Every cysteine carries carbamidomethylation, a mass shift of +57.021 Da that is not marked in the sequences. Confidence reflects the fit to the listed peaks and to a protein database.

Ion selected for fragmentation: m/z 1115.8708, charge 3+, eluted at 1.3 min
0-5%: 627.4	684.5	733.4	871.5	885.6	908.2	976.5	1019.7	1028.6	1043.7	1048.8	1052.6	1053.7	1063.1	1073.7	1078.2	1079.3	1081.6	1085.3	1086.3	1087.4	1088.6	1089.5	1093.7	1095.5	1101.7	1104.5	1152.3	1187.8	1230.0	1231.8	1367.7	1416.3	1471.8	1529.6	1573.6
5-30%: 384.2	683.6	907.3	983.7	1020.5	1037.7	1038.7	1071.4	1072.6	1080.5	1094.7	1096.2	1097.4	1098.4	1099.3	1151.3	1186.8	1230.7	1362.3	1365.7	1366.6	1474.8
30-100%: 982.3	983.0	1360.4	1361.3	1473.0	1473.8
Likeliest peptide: NSSLPQPYSAINPYTFAEPTSPHIVSADEGR (90%)
Backbone bonds with an ion: 10 of 30
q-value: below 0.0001
Measured neutral mass: 3344.591 Da
Annotated peaks:
mz,ion
384.2,b(4)-18
627.4,b(6)
683.6,y(13)^2
733.4,y(7)
982.3,y(27)^3 or b(18)-18^2
983.7,y(9)
1037.7,y(19)^2
1080.5,y(10)
1081.6,y(10)+i
1094.7,y(20)^2
1151.3,y(21)^2
1186.8,y(22)^2
1360.4,y(25)^2
1365.7,y(13)
1366.6,y(13)+i
1473.0,y(27)^2

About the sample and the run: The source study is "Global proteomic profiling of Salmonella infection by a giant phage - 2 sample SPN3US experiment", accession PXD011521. Protein cleavage by trypsin. Analysis was carried out on LTQ Orbitrap Velos. Expect fragment mass errors of up to 0.5 m/z.